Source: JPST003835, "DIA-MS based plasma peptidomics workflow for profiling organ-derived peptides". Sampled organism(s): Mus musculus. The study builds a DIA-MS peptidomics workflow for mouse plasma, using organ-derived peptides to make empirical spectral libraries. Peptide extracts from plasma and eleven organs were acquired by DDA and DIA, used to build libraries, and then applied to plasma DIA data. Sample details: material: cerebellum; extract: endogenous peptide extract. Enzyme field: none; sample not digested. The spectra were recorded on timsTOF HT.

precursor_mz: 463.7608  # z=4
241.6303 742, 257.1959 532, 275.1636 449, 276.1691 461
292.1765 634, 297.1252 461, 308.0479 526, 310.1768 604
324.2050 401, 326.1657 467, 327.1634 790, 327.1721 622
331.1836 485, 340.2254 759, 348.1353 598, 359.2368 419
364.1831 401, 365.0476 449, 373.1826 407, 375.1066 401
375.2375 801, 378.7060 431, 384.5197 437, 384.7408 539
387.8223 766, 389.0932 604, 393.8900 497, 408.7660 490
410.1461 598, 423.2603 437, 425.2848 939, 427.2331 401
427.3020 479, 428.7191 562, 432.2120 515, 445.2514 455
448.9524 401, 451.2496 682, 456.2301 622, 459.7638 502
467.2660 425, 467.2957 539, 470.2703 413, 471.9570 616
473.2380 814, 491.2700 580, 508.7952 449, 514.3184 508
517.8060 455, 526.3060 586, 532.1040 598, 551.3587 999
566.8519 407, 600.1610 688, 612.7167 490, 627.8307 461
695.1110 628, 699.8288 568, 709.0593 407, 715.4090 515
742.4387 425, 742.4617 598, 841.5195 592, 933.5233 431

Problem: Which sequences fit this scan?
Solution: PEVFQTVSDGLKKLYK - very high

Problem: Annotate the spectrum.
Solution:
  310.18 y2
  326.17 b3
  340.23 y5²⁺
  423.26 y3
  425.28 y7²⁺
  473.24 b4
  517.81 y9-NH3²⁺
  526.31 y9²⁺
  551.36 y4

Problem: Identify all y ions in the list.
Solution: y2, y3, y4, y5, y7 and y9.

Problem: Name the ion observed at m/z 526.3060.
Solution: You are looking at y9²⁺ at m/z 526.3060, which corresponds to the last 9 residues (SDGLKKLYK), charge 2+.

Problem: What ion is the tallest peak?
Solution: The ion y4 accounts for m/z 551.3587: the last 4 residues (KLYK), charge 1+.